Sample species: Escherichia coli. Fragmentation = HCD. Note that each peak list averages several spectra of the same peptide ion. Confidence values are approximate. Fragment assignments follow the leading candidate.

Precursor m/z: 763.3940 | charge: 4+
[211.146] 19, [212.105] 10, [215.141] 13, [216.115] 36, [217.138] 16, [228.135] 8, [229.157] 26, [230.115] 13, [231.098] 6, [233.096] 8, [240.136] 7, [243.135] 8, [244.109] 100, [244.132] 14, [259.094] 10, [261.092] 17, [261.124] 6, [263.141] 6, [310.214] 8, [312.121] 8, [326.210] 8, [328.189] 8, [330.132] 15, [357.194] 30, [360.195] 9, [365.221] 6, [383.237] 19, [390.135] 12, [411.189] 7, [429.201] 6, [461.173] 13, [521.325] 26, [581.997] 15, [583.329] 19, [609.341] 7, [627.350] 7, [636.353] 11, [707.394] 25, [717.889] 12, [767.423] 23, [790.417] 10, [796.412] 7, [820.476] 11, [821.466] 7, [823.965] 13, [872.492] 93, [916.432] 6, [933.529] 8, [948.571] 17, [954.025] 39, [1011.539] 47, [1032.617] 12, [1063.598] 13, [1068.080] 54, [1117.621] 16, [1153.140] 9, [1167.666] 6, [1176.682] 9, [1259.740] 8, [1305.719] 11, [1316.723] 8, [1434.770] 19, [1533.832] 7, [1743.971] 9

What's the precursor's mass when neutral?
Evaluating 4 × (m/z − 1.00728) gives 3049.547 Da.

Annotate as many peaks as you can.
internal-PL at 211.146 | internal-EL-CO at 215.141 | a2 at 216.115 | internal-EE-CO at 231.098 | internal-ME-CO at 233.096 | internal-EL at 243.135 | b2 at 244.109 | internal-DK at 244.132 | internal-EE at 259.094 | internal-ME at 261.092 | internal-YP at 261.124 | internal-PLV at 310.214 | internal-EEA-H2O at 312.121 | internal-VLD at 328.189 | internal-EEA at 330.132 | b3 at 357.194 | internal-MEE at 390.135 | internal-EEAV at 429.201 | internal-MEEA at 461.173 | y4 at 521.325 | y15+++ at 581.997 | y5 at 636.353 | y6 at 707.394 | y12++ at 717.889 | y13++ at 767.423 | y7 at 820.476 | y7 isotope at 821.466 | y14++ at 823.965 | y15++ at 872.492 | b8 at 916.432 | y8 at 948.571 | y16++ at 954.025 | y17++ at 1011.539 | y9 at 1063.598 | y18++ at 1068.080 | y19++ at 1117.621 | y20++ at 1153.140 | y10 at 1176.682 | y11 at 1305.719 | y12 at 1434.770 | y13 at 1533.832 | y15 at 1743.971

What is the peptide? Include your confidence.
1) GWLMEEAVLDYPLVEELDKIADKFAR [0.99]